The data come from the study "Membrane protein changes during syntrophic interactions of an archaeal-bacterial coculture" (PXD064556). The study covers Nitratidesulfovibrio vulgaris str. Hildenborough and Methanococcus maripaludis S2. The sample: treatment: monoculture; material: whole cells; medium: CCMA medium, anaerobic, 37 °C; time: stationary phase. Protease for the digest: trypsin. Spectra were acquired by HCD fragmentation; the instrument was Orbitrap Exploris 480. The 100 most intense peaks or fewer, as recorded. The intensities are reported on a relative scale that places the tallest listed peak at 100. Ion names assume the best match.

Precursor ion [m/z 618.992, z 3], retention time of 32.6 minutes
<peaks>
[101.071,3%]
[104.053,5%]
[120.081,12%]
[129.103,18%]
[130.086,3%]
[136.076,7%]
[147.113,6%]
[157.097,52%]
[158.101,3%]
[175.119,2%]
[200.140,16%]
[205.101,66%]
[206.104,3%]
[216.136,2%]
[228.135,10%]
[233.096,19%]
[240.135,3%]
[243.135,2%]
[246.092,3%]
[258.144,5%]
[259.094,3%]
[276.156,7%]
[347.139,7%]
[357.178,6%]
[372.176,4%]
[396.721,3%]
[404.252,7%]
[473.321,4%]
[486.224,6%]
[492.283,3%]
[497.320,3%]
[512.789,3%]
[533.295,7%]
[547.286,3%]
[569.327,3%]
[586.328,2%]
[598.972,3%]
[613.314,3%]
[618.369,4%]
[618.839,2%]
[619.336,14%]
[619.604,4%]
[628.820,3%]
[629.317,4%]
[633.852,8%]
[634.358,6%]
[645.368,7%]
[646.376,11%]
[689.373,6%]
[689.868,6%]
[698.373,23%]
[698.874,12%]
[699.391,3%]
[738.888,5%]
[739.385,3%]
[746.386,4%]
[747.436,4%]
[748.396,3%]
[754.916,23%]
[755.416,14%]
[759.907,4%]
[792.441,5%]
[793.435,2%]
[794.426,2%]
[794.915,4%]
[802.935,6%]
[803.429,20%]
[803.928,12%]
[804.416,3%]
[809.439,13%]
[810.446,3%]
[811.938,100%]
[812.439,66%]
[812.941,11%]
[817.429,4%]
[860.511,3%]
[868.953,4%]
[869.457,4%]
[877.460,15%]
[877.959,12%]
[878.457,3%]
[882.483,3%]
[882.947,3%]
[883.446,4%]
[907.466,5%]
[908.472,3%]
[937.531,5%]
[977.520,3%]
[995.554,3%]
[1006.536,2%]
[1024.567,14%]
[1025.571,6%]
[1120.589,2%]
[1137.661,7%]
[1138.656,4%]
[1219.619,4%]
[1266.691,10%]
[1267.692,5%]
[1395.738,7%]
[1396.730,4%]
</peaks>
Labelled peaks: 147.113 = y_1; 276.156 = y_2; 404.252 = y_3; 533.295 = y_4; 646.376 = y_5; 809.439 = y_6; 937.531 = y_7; 1024.567 = y_8; 512.789 = y_8++; 1137.661 = y_9; 569.327 = y_9++; 1266.691 = y_10; 633.852 = y_10++; 1395.738 = y_11; 698.373 = y_11++; 754.916 = y_12++; 811.938 = y_13++; 877.460 = y_14++; 233.096 = b_2; 347.139 = b_3; 129.103 = y_1-H2O; 130.086 = y_1-NH3; 258.144 = y_2-H2O; 689.373 = y_11-H2O++; 802.935 = y_13-H2O++; 803.429 = y_13-NH3++; 205.101 = a_2; 613.314 = precursor-NH3+++; 200.140 = internal NL-CO; 216.136 = internal SK; 228.135 = internal NL; 243.135 = internal LE; 246.092 = internal MN; 259.094 = internal EE; 357.178 = internal NLE; 372.176 = internal LEE; 486.224 = internal NLEE; 492.283 = internal LSKY; 104.053 = imm(M); 136.076 = imm(Y); 206.104 = a_2 isotope; 634.358 = y_10++ isotope; 689.868 = y_11-H2O++ isotope; 698.874 = y_11++ isotope; 755.416 = y_12++ isotope; 803.928 = y_13-NH3++ isotope; 810.446 = y_6 isotope; 812.439 = y_13++ isotope; 812.941 = y_13++ 2nd isotope; 877.959 = y_14++ isotope; 878.457 = y_14++ 2nd isotope; 1025.571 = y_8 isotope; 1138.656 = y_9 isotope; 1267.692 = y_10 isotope; 1396.730 = y_11 isotope
Peptide call: TMNLEELSKYIEKEK (prob. 0.99)
Modifications: none; Theoretical neutral mass: 1853.9445 Da; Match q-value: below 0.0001; Protein's organism: Methanococcus maripaludis; Neutral mass: 1853.954 Da
Likely interfering peptide: IRVKEIFDNVYSVDFGDGLKR (4+, m/z 618.34): 175.119 = y_1; 473.321 = y_4; 645.368 = y_6; 792.441 = y_7; 907.466 = y_8; 1006.536 = y_9